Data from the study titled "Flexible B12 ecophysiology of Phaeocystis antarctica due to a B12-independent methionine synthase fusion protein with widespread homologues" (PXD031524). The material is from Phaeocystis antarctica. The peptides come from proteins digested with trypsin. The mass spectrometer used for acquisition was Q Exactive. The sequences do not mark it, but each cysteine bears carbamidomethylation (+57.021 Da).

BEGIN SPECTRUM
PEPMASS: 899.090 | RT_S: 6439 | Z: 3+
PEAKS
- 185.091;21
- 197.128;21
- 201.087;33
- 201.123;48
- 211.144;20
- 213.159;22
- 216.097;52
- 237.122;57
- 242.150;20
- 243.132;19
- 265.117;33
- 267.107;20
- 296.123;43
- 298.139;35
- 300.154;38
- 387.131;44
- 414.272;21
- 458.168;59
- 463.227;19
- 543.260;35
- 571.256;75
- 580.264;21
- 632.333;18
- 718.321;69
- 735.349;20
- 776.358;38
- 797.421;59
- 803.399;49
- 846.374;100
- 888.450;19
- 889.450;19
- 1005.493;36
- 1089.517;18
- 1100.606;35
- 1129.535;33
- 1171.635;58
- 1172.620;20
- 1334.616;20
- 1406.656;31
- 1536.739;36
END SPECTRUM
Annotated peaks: 296.123 is y2 +YN, 776.358 is y6, 889.450 is y7 +I, 387.131 is b3 +CPE, 458.168 is b4 +A, 571.256 is b5 +L, 718.321 is b6 +F, 846.374 is b7 +Q, 543.260 is a5, 242.150 is internal AGI, 298.139 is internal PEA
Call: CPEALFQPSFLGMEAAGIHELTYN
ID confidence: 90%
Also possible: none
Mods: only the fixed ones
Formula: C121H179N29O37S2
Explained intensity: 38%
Bonds covered: 8 of 23
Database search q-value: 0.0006
Protein's organism: Phaeocystis antarctica
Precursor neutral mass: 2694.248 Da
Cleavage: one end was not made by the enzyme